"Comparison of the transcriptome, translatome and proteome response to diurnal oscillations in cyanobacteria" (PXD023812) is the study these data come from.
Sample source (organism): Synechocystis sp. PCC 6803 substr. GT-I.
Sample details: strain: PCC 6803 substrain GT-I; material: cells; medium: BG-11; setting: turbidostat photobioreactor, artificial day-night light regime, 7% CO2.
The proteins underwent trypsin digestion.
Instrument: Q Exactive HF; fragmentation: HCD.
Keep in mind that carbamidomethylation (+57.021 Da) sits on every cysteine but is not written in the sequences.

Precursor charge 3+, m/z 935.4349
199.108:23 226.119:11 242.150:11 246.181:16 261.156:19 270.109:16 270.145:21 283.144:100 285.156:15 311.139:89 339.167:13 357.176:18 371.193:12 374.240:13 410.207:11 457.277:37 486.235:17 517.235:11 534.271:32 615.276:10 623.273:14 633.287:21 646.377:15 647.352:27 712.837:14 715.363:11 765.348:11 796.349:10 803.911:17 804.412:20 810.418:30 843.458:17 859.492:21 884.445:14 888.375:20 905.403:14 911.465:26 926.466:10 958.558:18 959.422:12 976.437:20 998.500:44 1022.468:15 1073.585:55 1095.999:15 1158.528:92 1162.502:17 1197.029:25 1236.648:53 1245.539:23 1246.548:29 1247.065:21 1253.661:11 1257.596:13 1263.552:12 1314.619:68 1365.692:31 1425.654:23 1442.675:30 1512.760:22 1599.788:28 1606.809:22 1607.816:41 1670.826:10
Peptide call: QLEYQNEAGETVQGVCSTYLCNIK
Reliability: 98%
Next best: none close
Modifications: only the fixed ones
Elemental formula: C118H186N32O43S2
Intensity explained: 38%
Cleavages seen: 16 of 23
Protein: Ferredoxin--NADP reductase (petH, Q55318)
Neutral mass: 2803.283 Da
Order not fixed by the main ion series: Q1-L2, Y4-E7, G9-E10, N22-K24
Peak labels:
199.108 23 n/a
226.119 11 n/a
242.150 11 b2
246.181 16 n/a
261.156 19 n/a
270.109 16 n/a
270.145 21 n/a
283.144 100 n/a
285.156 15 int(VQG)
311.139 89 n/a
339.167 13 n/a
357.176 18 n/a
371.193 12 b3
374.240 13 y3
410.207 11 n/a
457.277 37 n/a
486.235 17 n/a
517.235 11 n/a
534.271 32 y4
615.276 10 n/a
623.273 14 n/a
633.287 21 n/a
646.377 15 n/a
647.352 27 y5
712.837 14 y12-H2O++
715.363 11 n/a
765.348 11 n/a
796.349 10 n/a
803.911 17 n/a
804.412 20 n/a
810.418 30 y6
843.458 17 n/a
859.492 21 n/a
884.445 14 n/a
888.375 20 b7-NH3
905.403 14 b7
911.465 26 y7
926.466 10 n/a
958.558 18 n/a
959.422 12 n/a
976.437 20 b8
998.500 44 y8
1022.468 15 n/a
1073.585 55 n/a
1095.999 15 n/a
1158.528 92 y9
1162.502 17 b10
1197.029 25 n/a
1236.648 53 n/a
1245.539 23 b11-H2O
1246.548 29 b11-H2O 13C
1247.065 21 n/a
1253.661 11 n/a
1257.596 13 y10
1263.552 12 b11
1314.619 68 y11
1365.692 31 n/a
1425.654 23 y12-NH3
1442.675 30 y12
1512.760 22 n/a
1599.788 28 n/a
1606.809 22 n/a
1607.816 41 n/a
1670.826 10 n/a